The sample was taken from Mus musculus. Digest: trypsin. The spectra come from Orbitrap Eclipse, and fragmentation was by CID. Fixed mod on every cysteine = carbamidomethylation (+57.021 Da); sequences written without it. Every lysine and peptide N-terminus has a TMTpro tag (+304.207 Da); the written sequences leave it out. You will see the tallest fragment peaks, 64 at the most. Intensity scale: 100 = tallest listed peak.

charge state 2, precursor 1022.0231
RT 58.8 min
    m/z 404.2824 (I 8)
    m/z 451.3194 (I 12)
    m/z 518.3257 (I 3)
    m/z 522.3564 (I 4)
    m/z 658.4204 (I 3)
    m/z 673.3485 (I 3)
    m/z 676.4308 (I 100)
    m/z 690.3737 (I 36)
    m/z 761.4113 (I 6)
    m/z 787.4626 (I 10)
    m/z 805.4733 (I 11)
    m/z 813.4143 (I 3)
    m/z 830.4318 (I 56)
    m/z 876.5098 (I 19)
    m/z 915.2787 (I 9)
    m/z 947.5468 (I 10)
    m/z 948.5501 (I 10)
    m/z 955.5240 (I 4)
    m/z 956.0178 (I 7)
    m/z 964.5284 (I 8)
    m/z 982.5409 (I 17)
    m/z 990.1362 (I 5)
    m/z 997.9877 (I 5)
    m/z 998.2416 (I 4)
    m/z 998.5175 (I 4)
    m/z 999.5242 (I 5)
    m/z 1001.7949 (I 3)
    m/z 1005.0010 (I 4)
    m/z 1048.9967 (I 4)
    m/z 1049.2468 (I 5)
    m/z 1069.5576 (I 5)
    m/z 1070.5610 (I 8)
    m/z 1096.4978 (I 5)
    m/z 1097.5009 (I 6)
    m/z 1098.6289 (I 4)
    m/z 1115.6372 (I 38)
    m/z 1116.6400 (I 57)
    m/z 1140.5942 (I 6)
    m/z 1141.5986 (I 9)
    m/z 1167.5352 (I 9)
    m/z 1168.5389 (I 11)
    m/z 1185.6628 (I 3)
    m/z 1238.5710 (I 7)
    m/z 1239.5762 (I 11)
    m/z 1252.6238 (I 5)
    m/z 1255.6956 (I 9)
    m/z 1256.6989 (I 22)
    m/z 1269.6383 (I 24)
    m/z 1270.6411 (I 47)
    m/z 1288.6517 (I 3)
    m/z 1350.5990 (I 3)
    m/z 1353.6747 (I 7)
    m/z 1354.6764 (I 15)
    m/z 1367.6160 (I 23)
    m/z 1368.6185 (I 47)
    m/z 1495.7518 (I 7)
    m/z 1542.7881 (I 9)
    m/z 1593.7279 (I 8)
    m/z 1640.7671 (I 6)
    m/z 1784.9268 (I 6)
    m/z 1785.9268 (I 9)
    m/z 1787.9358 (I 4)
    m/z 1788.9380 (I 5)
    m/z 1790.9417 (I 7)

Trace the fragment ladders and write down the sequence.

For precursor m/z 1022.0231 and charge 2+: neutral mass 2042.032 Da.

The y series is read from the C-terminus and starts from water plus a proton (19.018):
y1 451.3194: +432.3016 = K(+304.21)
y2 522.3564: +71.0370 = A
y4 676.4308: +154.0744 = possibly G + P (order not shown)
y5 805.4733: +129.0425 = E
y6 876.5098: +71.0365 = A
y7 947.5468: +71.0370 = A
y9 1115.6372: +168.0904 = possibly A + P (order not shown)
y? 1353.6747: +238.0375 = a gap (residues unknown)
Remainder from the last y ion to MH+: 689.36 = a gap (residues unknown)

b ladder, read from the N-terminal end, beginning with a proton (1.007):
b1 404.2824: +403.2751 = V with the terminal +304.21
b2 518.3257: +114.0433 = N
b4 690.3737: +172.0480 = possibly D + G (order not shown)
b5 761.4113: +71.0376 = A
b? 1096.4978: +335.0865 = a gap (residues unknown)
b? 1167.5352: +71.0374 = A
b? 1238.5710: +71.0358 = A
b? 1367.6160: +129.0450 = E

Across the two ladders, b 761.4113 to the complement of y 1115.6372: 167.00 = S(+79.97)

Together the steps give VN[172.0480 Da]AS(+79.97)[168.0904 Da]AAE[154.0744 Da]AK, with each open stretch written as its mass.

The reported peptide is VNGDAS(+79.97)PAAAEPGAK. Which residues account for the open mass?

172.0480 = GD (calculated 172.048)
168.0904 = PA (calculated 168.090)
154.0744 = PG (calculated 154.074)
The whole peptide comes to 2042.033 Da, against 2042.032 measured.

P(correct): 99%
Annotated peaks:
676.43 → y4
830.43 → b6-H3PO4
1115.64 → y9
690.37 → b4
1269.64 → b11-H3PO4
1367.62 → b11
876.51 → y6
451.32 → y1
1168.54 → b9 M+1
805.47 → y5
948.55 → y7 M+1
787.46 → y5-H2O
947.55 → y7
1167.54 → b9
1141.60 → b10-H3PO4 M+1
1255.70 → y11-H3PO4
404.28 → b1
1353.67 → y11
1238.57 → b10
1140.59 → b10-H3PO4
1097.50 → b8 M+1
761.41 → b5
1069.56 → b9-H3PO4
999.52 → b8-H3PO4 M+1
1096.50 → b8
998.52 → b8-H3PO4
522.36 → y2
673.35 → b4-NH3
658.42 → y4-H2O
1350.60 → b11-NH3
518.33 → b2